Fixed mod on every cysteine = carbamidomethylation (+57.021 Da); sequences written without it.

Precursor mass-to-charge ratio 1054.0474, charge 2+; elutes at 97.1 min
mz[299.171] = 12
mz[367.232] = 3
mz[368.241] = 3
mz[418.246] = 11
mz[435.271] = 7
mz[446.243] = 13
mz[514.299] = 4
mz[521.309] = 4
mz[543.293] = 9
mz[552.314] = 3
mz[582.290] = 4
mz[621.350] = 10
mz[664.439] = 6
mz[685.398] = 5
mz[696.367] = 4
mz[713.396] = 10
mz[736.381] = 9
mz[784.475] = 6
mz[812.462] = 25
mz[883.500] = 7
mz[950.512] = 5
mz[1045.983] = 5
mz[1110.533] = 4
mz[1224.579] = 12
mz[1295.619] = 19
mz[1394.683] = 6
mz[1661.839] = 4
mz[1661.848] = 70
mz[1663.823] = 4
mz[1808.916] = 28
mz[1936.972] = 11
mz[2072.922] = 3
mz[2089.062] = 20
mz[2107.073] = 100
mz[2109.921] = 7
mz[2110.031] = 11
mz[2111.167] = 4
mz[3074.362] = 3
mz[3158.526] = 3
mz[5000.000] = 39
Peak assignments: 299.171 = b3, 367.232 = internal PGLV, 418.246 = y3-NH3, 435.271 = y3, 446.243 = b4, 543.293 = b5, 552.314 = internal PGLVAN, 621.350 = y4, 685.398 = a7, 696.367 = b7-NH3, 713.396 = b7, 736.381 = y5, 784.475 = a8, 812.462 = b8, 883.500 = b9, 950.512 = y7, 1110.533 = y8, 1224.579 = y9, 1295.619 = y10, 1394.683 = y11, 1661.848 = y14, 1808.916 = y15, 1936.972 = y16, 2107.073 = prec
Interpretation: GLQFPGLVANCTIDWFLR (high, 99%)
PTMs: only the fixed ones
Precursor mass error: +3.9 ppm
Intensity explained: 76%
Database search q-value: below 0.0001
Residues whose order the peaks leave open: G1-L2, G6-L7, T12-I13, F16-R18

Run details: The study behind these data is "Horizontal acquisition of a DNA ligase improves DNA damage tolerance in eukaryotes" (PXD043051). The sample was taken from Adineta vaga. Conditions of this sample: material: whole animal soluble protein extract. The proteins underwent trypsin digestion. What were the spectra measured on? timsTOF Pro.